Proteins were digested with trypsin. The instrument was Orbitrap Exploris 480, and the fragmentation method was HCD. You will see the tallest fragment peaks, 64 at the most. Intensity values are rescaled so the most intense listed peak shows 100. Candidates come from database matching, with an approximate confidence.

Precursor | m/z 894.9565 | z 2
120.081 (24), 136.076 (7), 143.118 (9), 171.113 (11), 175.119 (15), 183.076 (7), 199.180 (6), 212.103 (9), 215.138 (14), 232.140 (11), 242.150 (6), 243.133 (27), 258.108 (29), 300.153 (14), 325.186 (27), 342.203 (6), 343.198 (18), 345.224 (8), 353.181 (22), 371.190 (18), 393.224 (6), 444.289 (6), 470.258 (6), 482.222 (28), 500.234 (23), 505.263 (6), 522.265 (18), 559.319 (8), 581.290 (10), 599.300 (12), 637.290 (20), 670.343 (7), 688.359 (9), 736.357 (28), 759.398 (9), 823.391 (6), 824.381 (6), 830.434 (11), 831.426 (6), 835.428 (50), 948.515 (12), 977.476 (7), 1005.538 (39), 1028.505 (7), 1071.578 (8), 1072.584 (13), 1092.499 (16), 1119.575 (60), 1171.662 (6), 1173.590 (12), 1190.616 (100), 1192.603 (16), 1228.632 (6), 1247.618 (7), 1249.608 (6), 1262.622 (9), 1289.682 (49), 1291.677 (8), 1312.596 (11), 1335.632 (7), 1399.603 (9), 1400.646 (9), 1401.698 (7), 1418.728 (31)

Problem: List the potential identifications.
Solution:
1. EAGLEVANGIVVDEFAR (prob. 99%)

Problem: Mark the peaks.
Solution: 1190.62 is y11, 1119.58 is y10, 835.43 is y7, 1289.68 is y12, 1005.54 is y9, 1418.73 is y13, 258.11 is b3, 482.22 is b5-H2O, 736.36 is y6, 120.08 is F immonium, 500.23 is b5, 353.18 is b4-H2O, 637.29 is y5, 371.19 is b4, 522.27 is y4, 343.20 is a4, 175.12 is y1, 300.15 is internal GLE, 948.52 is y8, 1173.59 is y11-NH3, 599.30 is b6, 171.11 is internal GL, 830.43 is y16++, 581.29 is b6-H2O, 143.12 is internal GL-CO, 183.08 is b2-H2O, 670.34 is b7, 1401.70 is y13-NH3, 823.39 is b9-H2O, 824.38 is b9-NH3, 393.22 is y3, 342.20 is internal LEV, 242.15 is internal AGL
Probable co-eluting peptide: ELFSGYDM(+15.99)AAEDVLGR (2+), giving 232.14 is y2, 243.13 is b2, 345.22 is y3, 444.29 is y4, 559.32 is y5, 688.36 is y6, 759.40 is y7, 977.48 is y9, 1092.50 is y10, 1399.60 is y13